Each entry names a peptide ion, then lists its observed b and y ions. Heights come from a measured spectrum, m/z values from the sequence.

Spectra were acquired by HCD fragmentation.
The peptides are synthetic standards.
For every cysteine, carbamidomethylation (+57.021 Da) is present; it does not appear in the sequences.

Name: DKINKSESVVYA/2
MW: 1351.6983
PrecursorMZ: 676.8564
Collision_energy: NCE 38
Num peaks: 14
244.129 34 b(2)
253.118 100 y(2)
352.187 2 y(3)
357.213 24 b(3)
408.217 4 b(7) 2+
451.733 3 b(8) 2+
471.256 15 b(4)
501.267 3 b(9) 2+
599.351 14 b(5)
686.383 5 b(6)
815.426 5 b(7)
902.458 7 b(8)
1001.526 20 b(9)
1100.595 7 b(10)

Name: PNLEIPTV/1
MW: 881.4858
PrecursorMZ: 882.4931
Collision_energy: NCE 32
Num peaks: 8
212.103 39 b(2)
219.134 2 y(2)
316.187 15 y(3)
325.187 33 b(3)
429.271 6 y(4)
454.230 100 b(4)
567.314 24 b(5)
664.366 2 b(6)

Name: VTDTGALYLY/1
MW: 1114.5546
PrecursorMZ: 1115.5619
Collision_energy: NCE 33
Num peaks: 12
182.081 4 y(1)
201.123 21 b(2)
295.165 28 y(2)
316.150 17 b(3)
417.198 17 b(4)
458.229 53 y(3)
474.219 18 b(5)
545.257 100 b(6)
571.313 4 y(4)
658.341 60 b(7)
821.404 21 b(8)
934.488 4 b(9)

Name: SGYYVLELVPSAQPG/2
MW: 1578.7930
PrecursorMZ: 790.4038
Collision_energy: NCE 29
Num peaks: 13
173.092 100 y(2)
301.151 3 y(3)
308.124 6 b(3)
471.187 10 b(4)
556.273 32 y(6)
570.256 11 b(5)
655.341 14 y(7)
683.340 9 b(6)
768.425 3 y(8)
812.383 17 b(7)
897.468 6 y(9)
925.467 24 b(8)
1024.535 17 b(9)